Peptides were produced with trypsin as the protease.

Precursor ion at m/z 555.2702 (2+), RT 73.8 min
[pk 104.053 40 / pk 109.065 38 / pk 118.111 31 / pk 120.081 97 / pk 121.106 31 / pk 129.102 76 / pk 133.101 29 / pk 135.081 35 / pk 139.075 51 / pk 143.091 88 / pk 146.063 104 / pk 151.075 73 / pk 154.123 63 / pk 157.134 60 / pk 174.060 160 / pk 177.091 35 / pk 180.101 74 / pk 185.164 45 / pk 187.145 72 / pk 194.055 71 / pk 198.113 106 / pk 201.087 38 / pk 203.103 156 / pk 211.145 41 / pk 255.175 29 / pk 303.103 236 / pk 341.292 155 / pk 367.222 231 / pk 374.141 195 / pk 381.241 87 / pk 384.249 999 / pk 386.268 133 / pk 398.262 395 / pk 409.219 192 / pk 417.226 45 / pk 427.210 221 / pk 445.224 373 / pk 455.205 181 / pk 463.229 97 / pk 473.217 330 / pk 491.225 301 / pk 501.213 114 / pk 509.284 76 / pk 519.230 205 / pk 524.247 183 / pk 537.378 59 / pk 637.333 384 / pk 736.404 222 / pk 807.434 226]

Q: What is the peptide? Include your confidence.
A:
  [Acetyl]-MEAVLDFSR	99%

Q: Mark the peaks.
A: 104.053 = M immonium, 120.081 = F immonium, 146.063 = a1, 174.060 = b1, 303.103 = b2, 374.141 = b3, 409.219 = y3, 455.205 = b4-H2O, 473.217 = b4, 524.247 = y4, 637.333 = y5, 736.404 = y6, 807.434 = y7

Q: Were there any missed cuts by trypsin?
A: The peptide contains none.

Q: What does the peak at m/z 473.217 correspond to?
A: That peak, m/z 473.217, is b4: the first 4 residues (MEAV), charge 1+.